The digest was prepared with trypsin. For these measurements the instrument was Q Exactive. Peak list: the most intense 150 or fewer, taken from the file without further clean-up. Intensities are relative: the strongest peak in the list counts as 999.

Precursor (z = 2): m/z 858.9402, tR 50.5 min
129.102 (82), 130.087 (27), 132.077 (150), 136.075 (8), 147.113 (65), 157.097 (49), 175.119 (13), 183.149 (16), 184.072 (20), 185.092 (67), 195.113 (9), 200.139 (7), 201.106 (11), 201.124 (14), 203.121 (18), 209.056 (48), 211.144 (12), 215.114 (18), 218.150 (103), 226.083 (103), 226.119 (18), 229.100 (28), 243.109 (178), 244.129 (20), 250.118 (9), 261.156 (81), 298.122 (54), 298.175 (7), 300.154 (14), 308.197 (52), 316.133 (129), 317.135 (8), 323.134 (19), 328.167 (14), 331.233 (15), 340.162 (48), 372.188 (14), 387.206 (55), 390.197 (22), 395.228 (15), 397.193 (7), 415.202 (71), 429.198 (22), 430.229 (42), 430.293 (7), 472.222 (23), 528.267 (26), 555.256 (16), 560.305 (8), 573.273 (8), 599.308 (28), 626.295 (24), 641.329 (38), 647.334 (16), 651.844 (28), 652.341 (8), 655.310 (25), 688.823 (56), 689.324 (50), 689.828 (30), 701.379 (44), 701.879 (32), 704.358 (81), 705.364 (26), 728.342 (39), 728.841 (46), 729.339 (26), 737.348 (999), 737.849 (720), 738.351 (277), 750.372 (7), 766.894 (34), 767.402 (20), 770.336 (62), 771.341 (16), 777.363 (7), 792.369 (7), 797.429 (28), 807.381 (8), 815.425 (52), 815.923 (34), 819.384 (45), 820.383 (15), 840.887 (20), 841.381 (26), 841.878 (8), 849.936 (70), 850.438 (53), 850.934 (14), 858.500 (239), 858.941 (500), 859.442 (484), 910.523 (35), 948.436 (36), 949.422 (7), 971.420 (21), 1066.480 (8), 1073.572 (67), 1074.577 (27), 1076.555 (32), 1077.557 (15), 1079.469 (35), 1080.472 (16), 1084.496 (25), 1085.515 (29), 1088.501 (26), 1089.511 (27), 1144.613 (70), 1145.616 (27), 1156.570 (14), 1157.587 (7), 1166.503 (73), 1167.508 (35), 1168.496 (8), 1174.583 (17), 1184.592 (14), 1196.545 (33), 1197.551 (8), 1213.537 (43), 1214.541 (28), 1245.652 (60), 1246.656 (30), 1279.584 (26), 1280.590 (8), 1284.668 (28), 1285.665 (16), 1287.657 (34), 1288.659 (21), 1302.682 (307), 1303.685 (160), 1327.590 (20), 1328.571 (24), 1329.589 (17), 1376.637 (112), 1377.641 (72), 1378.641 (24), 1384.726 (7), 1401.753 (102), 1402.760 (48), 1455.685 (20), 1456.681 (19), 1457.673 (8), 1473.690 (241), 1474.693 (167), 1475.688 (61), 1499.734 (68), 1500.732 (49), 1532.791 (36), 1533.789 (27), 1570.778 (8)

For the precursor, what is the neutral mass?
M = (m/z − 1.00728) × 2 = 1715.866 Da.

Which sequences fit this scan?
  SPMVGTAYLRPNPDAK (prob. 0.99)

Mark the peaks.
129.102 → y1-H2O
130.087 → y1-NH3
136.075 → imm(Y)
147.113 → y1
157.097 → a2
185.092 → b2
200.139 → y2-H2O
201.124 → y2-NH3
218.150 → y2
298.122 → b3-H2O
316.133 → b3
317.135 → b3+i
328.167 → int PMV
387.206 → a4
397.193 → b4-H2O
415.202 → b4
430.229 → y4
472.222 → b5
555.256 → b6-H2O
573.273 → b6
626.295 → b7-H2O
641.329 → y6
651.844 → y12^2
652.341 → y12^2+i
701.379 → y13^2
701.879 → y13^2+i
750.372 → b14^2
766.894 → y14^2
767.402 → y14^2+i
797.429 → y7
815.425 → y15^2
815.923 → y15^2+i
849.936 → precursor-H2O^2
850.438 → precursor-H2O^2+i
850.934 → precursor-H2O^2+2i
858.941 → precursor^2
859.442 → precursor^2+i
1073.572 → y9
1074.577 → y9+i
1076.555 → b10
1077.557 → b10+i
1144.613 → y10
1145.616 → y10+i
1245.652 → y11
1246.656 → y11+i
1284.668 → y12-H2O
1285.665 → y12-H2O+i
1287.657 → b12
1288.659 → b12+i
1302.682 → y12
1303.685 → y12+i
1401.753 → y13
1402.760 → y13+i
1499.734 → b14
1500.732 → b14+i
1532.791 → y14
1533.789 → y14+i
1570.778 → b15

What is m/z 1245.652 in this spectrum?
m/z 1245.652 = y11; the last 11 residues (TAYLRPNPDAK), charge 1+.

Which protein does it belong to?
Biotin carboxyl carrier protein of acetyl-CoA carboxylase (accB, A0A9W6GUC0, Methylocystis echinoides), residues 129 to 144; the same sequence is also encoded elsewhere (other genes: 1).